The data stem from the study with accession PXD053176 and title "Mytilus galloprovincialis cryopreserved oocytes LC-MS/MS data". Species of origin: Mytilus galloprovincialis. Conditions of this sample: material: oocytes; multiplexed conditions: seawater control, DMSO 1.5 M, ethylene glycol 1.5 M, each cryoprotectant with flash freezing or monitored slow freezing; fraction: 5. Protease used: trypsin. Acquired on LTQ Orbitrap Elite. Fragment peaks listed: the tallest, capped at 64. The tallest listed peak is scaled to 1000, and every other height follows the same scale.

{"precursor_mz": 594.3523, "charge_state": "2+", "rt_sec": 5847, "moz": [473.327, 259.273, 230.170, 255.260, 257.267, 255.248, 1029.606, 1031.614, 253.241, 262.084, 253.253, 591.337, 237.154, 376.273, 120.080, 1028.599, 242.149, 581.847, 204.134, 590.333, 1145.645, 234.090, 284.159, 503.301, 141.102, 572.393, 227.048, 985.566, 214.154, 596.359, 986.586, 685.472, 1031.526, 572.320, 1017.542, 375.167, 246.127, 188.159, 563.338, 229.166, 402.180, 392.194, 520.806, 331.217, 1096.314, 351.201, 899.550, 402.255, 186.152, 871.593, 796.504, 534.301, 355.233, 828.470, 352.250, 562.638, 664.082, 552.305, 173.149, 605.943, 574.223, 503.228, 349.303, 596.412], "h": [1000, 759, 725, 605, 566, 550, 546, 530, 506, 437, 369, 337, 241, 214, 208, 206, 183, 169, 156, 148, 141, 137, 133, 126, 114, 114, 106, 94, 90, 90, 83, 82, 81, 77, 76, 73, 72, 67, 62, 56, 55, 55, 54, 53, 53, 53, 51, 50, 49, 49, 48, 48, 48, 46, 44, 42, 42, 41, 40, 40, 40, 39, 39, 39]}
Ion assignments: 230.170 cleaved tag, 234.090 a2, 262.084 b2, 375.167 b3, 376.273 y1, 473.327 y2, 503.228 b4, 572.393 y3, 685.472 y4, 796.504 y5-NH3
Candidate sequences: {"TC[Carbamidomethyl]IQLVPK[TMT6plex]": "near certain"}
PTMs: carbamidomethylation on C2 and a TMT 6/10/11-plex tag on K8
Chemical formula: C50[13C]4H95N12[15N]O14S
Monoisotopic mass: 1186.6947 Da
Bond coverage: 6 of 7
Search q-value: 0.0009
Neutral mass: 1186.690 Da
Residues whose order the peaks leave open: T1-C2